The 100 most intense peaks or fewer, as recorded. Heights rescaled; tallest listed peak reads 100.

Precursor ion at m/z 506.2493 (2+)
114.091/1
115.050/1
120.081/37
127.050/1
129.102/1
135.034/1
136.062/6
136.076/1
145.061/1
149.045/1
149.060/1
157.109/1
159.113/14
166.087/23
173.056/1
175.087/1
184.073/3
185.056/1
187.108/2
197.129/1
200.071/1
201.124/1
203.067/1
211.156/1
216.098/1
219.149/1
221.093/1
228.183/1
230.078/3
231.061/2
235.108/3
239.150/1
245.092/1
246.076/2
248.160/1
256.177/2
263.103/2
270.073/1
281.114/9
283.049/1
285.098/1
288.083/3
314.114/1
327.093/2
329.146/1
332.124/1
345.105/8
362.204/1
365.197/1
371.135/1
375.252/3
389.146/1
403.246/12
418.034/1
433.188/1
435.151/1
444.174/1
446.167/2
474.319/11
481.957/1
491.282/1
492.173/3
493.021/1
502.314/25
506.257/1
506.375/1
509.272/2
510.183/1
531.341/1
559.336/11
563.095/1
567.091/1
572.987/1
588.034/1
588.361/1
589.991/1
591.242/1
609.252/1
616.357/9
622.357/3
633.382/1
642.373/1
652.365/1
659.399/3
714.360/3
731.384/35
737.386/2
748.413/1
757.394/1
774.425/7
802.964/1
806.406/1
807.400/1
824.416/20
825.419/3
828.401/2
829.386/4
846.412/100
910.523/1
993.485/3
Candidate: RVFVGGDDF
Est. probability: 0.99
Mods: none
Precursor mass error: +1.9 ppm
Matched intensity: 73%
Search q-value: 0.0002
From protein: Inositol-3-phosphate synthase 1 (ISYNA1, Q9NPH2)
Protein's organism: Homo sapiens
Residues the ladder does not order: R1-V2
Ions assigned: int(GG) (115.050), imm. F (120.081), int(GD-CO) (145.061), y1 (166.087), int(GD) (173.056), int(DD-CO) (203.067), a2 (228.183), int(GGD) (230.078), int(DD) (231.061), b2-NH3 (239.150), b2 (256.177), y2-H2O (263.103), y2 (281.114), int(GDD) (288.083), int(VGGD) (329.146), int(GGDD) (345.105), a3 (375.252), b3 (403.246), y4-H2O (435.151), a4 (474.319), y5-H2O (492.173), b4 (502.314), y5 (510.183), a5 (531.341), b5 (559.336), a6 (588.361), y6-H2O (591.242), y6 (609.252), b6 (616.357), b7-NH3 (714.360), b7 (731.384), b8-H2O (828.401), b8-NH3 (829.386), b8 (846.412)
Further peaks fit a co-eluting peptide: SVSDLFNTK/2 at m/z 505.76, with b2 (187.108), y2 (248.160), y3 (362.204), y4 (509.272), y5 (622.357), y6 (737.386), y7 (824.416)

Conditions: The sample was taken from Homo sapiens. Conditions of this sample: material: primary tumor tissue (colon); clinical group: gastrointestinal stromal tumor; extract: HLA class I peptides (W6/32 immunoprecipitation). No digest: the peptides were measured without adding a protease. Note that the instrument was Orbitrap Ascend.